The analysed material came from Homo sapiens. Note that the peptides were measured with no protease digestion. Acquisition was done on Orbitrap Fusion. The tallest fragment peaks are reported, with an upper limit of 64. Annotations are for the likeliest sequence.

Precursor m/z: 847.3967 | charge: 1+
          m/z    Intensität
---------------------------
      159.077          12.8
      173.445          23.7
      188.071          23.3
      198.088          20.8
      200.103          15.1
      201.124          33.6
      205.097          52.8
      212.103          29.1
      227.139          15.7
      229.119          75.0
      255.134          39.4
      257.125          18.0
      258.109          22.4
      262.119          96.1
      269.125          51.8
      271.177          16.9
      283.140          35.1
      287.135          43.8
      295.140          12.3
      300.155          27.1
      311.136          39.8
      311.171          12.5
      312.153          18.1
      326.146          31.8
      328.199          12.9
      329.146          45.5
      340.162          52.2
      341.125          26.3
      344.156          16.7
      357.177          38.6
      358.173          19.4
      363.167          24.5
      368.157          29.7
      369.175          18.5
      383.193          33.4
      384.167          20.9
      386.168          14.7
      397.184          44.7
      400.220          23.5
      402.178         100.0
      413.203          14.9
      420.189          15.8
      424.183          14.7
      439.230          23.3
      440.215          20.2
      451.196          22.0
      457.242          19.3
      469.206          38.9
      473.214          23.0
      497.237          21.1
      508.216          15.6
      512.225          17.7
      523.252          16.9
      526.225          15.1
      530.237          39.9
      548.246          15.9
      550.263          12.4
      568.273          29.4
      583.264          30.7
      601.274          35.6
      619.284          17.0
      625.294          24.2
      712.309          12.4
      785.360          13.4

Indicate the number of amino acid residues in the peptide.
It has 9 residues.

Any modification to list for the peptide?
None.

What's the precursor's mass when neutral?
The neutral mass is 846.389 Da, from (m/z − 1.00728) × 1.

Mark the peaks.
  205.097 y1
  262.119 y2
  363.167 y3
  420.189 y4
  548.246 y6
  619.284 y7
  229.119 b2
  300.155 b3
  357.177 b4
  402.178 y4-H2O
  473.214 y5-H2O
  530.237 y6-H2O
  601.274 y7-H2O
  568.273 b7-H2O
  625.294 b8-H2O
  201.124 a2
  200.103 int. AGA
  257.125 int. AGAG
  258.109 int. EAG
  287.135 int. GAGT
  329.146 int. EAGA

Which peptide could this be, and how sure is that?
VEAGAGTGW [99%]

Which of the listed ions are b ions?
b2, b3 and b4.

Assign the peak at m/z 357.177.
That's b4 at m/z 357.177, in other words the first 4 residues (VEAG), charge 1+.